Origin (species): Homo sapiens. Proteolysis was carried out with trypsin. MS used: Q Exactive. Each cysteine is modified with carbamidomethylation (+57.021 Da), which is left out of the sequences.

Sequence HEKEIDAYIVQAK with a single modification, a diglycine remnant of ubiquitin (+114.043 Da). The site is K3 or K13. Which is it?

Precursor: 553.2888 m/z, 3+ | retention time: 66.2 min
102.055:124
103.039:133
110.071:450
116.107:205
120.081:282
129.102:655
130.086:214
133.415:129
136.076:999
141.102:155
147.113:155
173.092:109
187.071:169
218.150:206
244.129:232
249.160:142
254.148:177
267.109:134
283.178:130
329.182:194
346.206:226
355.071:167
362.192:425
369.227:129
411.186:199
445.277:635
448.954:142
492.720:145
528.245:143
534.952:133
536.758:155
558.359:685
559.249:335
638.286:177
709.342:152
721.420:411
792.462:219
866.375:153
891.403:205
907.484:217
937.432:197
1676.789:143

The assignment to K3 agrees with y4 at 445.277, y5 at 558.359 and y6 at 721.420, while the assignment to K13 does not. Assigned site K3: HEK(+114.04)EIDAYIVQAK.

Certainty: 99%
Annotation:
147.11 → y1
218.15 → y2
346.21 → y3
445.28 → y4
558.36 → y5
721.42 → y6
792.46 → y7
907.48 → y8
267.11 → b2
638.29 → b4
937.43 → b7
129.10 → y1-H2O
130.09 → y1-NH3
329.18 → y3-NH3
187.07 → internal DA
102.06 → imm. E
110.07 → imm. H
136.08 → imm. Y